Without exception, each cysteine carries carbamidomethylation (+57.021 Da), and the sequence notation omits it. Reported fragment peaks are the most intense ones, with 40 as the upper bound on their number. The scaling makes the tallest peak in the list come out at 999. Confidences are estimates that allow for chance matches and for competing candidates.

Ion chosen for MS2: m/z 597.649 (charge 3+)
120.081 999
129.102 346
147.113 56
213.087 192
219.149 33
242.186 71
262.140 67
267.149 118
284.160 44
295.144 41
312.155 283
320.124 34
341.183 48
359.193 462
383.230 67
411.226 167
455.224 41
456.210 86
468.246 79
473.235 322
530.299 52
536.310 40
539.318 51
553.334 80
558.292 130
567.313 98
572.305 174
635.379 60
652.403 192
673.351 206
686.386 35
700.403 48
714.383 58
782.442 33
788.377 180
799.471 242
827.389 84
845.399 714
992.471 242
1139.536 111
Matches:
1) LKPDVVFFGDTVNPDK (secure)
Monoisotopic mass: 1789.9251 Da
Cleavages seen: 12 of 15
Species: Homo sapiens
Residues the ladder does not order: L1-K2, P3-V5
Peak identities:
120.081,Imm-F
129.102,y1-H2O
147.113,y1
213.087,PD internal
242.186,b2
262.140,y2
267.149,FF-CO internal
295.144,FF internal
312.155,PDV internal
320.124,FGD internal
341.183,y3-H2O
359.193,y3
411.226,PDVV internal
455.224,y4-H2O
456.210,y4-NH3
473.235,y4
536.310,b5-NH3
553.334,b5
558.292,PDVVF internal
572.305,y5
635.379,b6-NH3
652.403,b6
673.351,y6
782.442,b7-NH3
788.377,y7
799.471,b7
827.389,y8-H2O
845.399,y8
992.471,y9
1139.536,y10

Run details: Organism: Homo sapiens. Fragmentation was done with HCD.